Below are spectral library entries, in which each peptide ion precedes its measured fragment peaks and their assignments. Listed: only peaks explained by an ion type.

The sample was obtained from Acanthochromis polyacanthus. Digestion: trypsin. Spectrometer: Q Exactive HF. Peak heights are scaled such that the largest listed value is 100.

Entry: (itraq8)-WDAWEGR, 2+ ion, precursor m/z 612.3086
BEGIN PEAKS
- 112.087,15 Imm-R-NH3
- 158.092,23 y1-NH3
- 159.091,31 Imm-W
- 175.119,38 y1
- 215.113,11 y2-NH3
- 232.140,87 y2
- 258.122,5 AW internal
- 361.182,9 y3
- 373.149,11 DAW internal
- 491.287,11 b1
- 547.258,5 y4
- 606.314,39 b2
- 618.298,100 y5
- 677.350,21 b3
- 733.324,24 y6
END PEAKS
Reliability: confident

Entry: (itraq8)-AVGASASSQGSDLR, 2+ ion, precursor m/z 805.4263
BEGIN PEAKS
- 175.119,25 y1
- 288.203,100 y2
- 305.210,10 intact tag
- 348.252,8 a1
- 376.247,81 b1
- 447.320,7 a2
- 475.315,24 b2
- 532.337,8 b3
- 603.375,8 b4
- 849.396,5 y8
- 1007.476,9 y10
- 1078.516,6 y11
- 1135.533,28 y12
- 1234.600,25 y13
- 1305.638,45 b12-NH3
- 1322.646,10 b12
END PEAKS
Reliability: confident

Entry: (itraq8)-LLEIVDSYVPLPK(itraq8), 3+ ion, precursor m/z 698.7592
BEGIN PEAKS
- 136.076,86 Imm-Y
- 183.149,34 PL-CO internal
- 211.144,17 PL internal
- 215.102,4 VD internal
- 274.688,5 y2++
- 305.210,8 intact tag
- 418.294,17 b1
- 451.315,19 y1
- 531.378,12 b2
- 548.368,100 y2
- 660.420,38 b3
- 758.504,47 y4
- 773.504,36 b4
- 872.577,12 b5
- 987.599,16 b6
- 1056.620,27 b7-H2O
- 1074.634,13 b7
- 1219.680,11 b8-H2O
- 1237.683,6 b8
END PEAKS
Reliability: confident

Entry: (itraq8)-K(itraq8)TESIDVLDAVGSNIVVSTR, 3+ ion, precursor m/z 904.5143
BEGIN PEAKS
- 175.119,12 y1
- 305.210,9 intact tag
- 363.198,13 y3
- 369.256,10 b1++
- 462.266,12 y4
- 484.302,10 b3++
- 527.819,14 b4++
- 561.335,15 y5
- 584.362,7 b5++
- 641.874,100 b6++
- 674.420,6 y6
- 691.408,32 b7++
- 737.507,7 b1
- 747.951,11 b8++
- 788.464,8 y7
- 805.463,46 b9++
- 840.981,18 b10++
- 875.493,14 y8
- 932.515,80 y9
- 1031.583,32 y10
- 1102.620,31 y11
- 1217.647,36 y12
- 1282.741,7 b6
- 1330.735,16 y13
- 1429.800,8 y14
END PEAKS
Reliability: confident

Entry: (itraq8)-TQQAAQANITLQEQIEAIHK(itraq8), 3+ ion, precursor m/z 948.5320
BEGIN PEAKS
- 101.071,26 Imm-Q
- 110.072,28 Imm-H
- 200.103,15 QA internal
- 215.139,14 IT internal
- 242.150,15 LQ internal
- 258.108,19 QE internal
- 305.210,37 intact tag
- 406.258,20 b1
- 451.316,89 y1
- 534.313,18 b2
- 588.374,100 y2
- 662.375,30 b3
- 701.459,25 y3
- 733.414,40 b4
- 772.496,32 y4
- 804.447,46 b5
- 901.538,39 y5
- 932.510,45 b6
- 1003.546,36 b7
- 1014.627,19 y6
- 1117.586,46 b8
- 1230.675,28 b9
- 1271.716,21 y8
- 1331.717,16 b10
END PEAKS
Reliability: confident